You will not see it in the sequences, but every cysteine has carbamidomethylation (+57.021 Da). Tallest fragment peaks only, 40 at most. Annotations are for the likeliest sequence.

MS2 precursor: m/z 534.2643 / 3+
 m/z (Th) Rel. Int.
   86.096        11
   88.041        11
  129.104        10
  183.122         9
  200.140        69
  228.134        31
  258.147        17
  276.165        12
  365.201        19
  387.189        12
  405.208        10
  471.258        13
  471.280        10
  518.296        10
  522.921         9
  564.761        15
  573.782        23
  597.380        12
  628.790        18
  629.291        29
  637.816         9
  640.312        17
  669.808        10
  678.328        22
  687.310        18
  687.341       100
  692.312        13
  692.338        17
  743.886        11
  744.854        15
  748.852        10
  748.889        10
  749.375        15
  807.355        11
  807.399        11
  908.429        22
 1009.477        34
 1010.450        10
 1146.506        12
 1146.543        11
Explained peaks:
m/z 687.341: y12^2
m/z 200.140: a2
m/z 1009.477: y9
m/z 228.134: b2
m/z 629.291: y11-NH3^2
m/z 573.782: y10^2
m/z 678.328: y12-H2O^2
m/z 908.429: y8
m/z 628.790: y11-H2O^2
m/z 692.338: y6
m/z 258.147: y2-H2O
m/z 564.761: y10-H2O^2
m/z 387.189: y3-H2O
m/z 743.886: y13^2
m/z 86.096: imm L/I
m/z 88.041: imm D
m/z 1146.543: y10
m/z 518.296: y4
m/z 129.104: y1-H2O
m/z 405.208: y3
Best match: NIVQHTTDSSLEEK
Conf.: high
Not ruled out: none in contention
Mods: none
Chemical formula: C66H109N19O27
Error: -1.8 ppm
Backbone bonds with an ion: 8 of 13
Protein: ESF1 homolog (ESF1, Q9H501)
Residues: 171-184
Organism: Homo sapiens
Observed mass: 1599.771 Da
Order not shown by the fragments: V3-Q4, T7-D8, E12-K14

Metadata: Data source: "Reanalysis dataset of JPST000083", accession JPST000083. The sample under study is from Homo sapiens. Recorded for this sample: strain: 414C2 induced pluripotent stem cell line; material: cells. Digestion: trypsin. Recorded on TripleTOF 5600.